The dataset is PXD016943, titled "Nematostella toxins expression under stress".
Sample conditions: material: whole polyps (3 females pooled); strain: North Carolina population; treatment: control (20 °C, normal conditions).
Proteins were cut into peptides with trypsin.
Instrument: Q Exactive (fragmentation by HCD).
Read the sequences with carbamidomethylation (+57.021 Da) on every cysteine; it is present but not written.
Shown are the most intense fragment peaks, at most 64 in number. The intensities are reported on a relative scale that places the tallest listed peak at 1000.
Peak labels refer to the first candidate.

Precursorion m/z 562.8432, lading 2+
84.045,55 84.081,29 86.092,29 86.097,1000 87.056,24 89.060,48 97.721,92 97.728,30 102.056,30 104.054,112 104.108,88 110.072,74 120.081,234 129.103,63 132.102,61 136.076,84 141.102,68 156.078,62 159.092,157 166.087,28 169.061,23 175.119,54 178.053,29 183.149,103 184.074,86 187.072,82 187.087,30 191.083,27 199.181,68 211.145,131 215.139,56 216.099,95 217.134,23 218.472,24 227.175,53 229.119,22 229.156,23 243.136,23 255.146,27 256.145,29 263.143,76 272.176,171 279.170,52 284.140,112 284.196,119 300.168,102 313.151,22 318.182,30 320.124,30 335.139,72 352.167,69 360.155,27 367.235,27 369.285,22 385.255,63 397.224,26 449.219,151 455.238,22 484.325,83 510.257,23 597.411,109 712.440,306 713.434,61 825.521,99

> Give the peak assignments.
imm. L/I at 86.097; y6 at 712.440; y2 at 272.176; GLI internal at 284.196; y5 at 597.411; y7 at 825.521; y4 at 484.325; b2 at 187.072; y3 at 385.255; imm. E-H2O at 84.045; y1 at 175.119; a1 at 102.056; y2-NH3 at 255.146; b5-H2O at 510.257; b2-H2O at 169.061

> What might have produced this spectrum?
{"EGLIDLVIPR": 0.99}

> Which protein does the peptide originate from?
Uncharacterized protein (NEMVEDRAFT_v1g112267, A7SBH3), residues 507 to 516.

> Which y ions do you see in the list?
y1, y2, y3, y4, y5, y6 and y7.

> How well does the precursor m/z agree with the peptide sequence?
Compared with the calculated m/z (562.8373), the error amounts to +10.4 ppm.

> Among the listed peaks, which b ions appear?
b2.